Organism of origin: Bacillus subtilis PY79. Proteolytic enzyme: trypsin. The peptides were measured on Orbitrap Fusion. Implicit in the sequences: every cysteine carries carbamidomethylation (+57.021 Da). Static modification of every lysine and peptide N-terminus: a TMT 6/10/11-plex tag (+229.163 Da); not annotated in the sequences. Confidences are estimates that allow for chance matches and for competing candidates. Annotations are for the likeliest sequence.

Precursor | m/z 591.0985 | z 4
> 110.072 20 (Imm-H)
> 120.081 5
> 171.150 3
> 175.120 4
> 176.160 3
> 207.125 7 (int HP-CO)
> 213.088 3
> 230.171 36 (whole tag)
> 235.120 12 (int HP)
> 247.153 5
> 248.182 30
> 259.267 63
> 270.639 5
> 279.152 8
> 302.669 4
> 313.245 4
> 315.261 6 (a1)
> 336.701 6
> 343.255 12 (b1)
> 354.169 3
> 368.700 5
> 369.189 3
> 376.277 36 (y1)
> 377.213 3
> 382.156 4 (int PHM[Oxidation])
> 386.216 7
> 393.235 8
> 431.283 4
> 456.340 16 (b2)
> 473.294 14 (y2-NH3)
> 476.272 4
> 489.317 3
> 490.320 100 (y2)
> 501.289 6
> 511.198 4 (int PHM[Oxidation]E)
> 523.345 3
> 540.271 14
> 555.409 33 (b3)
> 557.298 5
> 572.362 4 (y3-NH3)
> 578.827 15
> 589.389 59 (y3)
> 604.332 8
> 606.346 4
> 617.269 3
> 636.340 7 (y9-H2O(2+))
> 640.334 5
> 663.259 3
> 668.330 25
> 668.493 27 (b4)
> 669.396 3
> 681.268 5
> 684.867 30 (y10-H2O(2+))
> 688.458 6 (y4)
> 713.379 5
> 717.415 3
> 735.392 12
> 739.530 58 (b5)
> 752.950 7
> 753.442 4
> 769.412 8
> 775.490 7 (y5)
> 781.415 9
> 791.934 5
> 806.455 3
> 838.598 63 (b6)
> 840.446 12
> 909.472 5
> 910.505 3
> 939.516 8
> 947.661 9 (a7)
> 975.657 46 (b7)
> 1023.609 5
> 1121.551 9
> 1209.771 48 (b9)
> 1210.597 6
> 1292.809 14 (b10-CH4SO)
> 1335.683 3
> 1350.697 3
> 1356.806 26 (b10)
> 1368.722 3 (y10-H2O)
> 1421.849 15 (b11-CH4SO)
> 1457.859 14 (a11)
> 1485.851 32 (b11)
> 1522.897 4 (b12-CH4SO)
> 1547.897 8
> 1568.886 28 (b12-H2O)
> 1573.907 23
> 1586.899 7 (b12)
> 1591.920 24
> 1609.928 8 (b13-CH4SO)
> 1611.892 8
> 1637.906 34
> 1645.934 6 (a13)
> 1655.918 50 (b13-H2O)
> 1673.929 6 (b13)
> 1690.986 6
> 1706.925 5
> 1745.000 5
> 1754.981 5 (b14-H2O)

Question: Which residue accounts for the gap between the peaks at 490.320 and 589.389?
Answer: gap=99.069; residue=valine (V); residue mass=99.068

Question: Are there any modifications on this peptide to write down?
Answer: Yes, it is modified: oxidation on M10.

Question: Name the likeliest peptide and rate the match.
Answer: ILVLAVHPHM[Oxidation]ETSVVNK (prob. 99%)

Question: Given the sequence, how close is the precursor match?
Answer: The m/z calculates to 591.0987, so the error is -0.3 ppm.

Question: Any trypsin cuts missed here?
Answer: It has none.

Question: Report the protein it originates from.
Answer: General stress protein 14 (ywrO, P80871), residues 3 to 19.

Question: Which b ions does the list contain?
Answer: b1, b2, b3, b4, b5, b6, b7, b9, b10, b11, b12 and b13.